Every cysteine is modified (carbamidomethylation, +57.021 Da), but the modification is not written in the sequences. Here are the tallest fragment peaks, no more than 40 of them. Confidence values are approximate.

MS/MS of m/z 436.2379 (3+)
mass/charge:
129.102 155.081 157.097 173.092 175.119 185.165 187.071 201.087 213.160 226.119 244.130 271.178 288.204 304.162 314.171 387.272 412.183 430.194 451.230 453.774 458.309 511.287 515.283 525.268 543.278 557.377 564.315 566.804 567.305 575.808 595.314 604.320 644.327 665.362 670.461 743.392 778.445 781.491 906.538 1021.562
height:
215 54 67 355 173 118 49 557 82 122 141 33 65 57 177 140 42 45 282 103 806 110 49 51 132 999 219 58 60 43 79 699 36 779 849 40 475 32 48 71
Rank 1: VGEDKITLFER (confident, 99%)
Mods: none
Elemental formula: C58H95N15O19
Monoisotopic mass: 1305.6929 Da
Mass error: -0.8 ppm
Cleavages seen: 10 of 10
Source protein: Crotonyl-CoA reductase (ccr, A0A0D8FTF6)
Location: 435-445
Observed mass: 1305.692 Da
Fragment assignments:
y5: 665.362
y10(2+): 604.320
y6: 778.445
y3: 451.230
y4: 564.315
a2: 129.102
y1: 175.119
internal DK: 244.130
y3(2+): 226.119
y8(2+): 511.287
y7(2+): 453.774
y10-H2O(2+): 595.314
y8: 1021.562
b2: 157.097
b10(2+) iso1: 567.305
b10(2+): 566.804
y2: 304.162
internal GE: 187.071
y7: 906.538
internal GEDK: 430.194
y9(2+): 575.808
b7: 743.392
Looks chimeric with: AEIVAVLR/2 at m/z 435.77, with b2 201.087, y2 288.204, b3 314.171, y3 387.272, y4 458.309, y5 557.377, y6 670.461

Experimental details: The sample is from Ferrimicrobium acidiphilum DSM 19497. Sample conditions: strain: DSM 19497; material: cells. Protease used: trypsin. For these measurements the instrument was Orbitrap Fusion and fragmentation was done by HCD.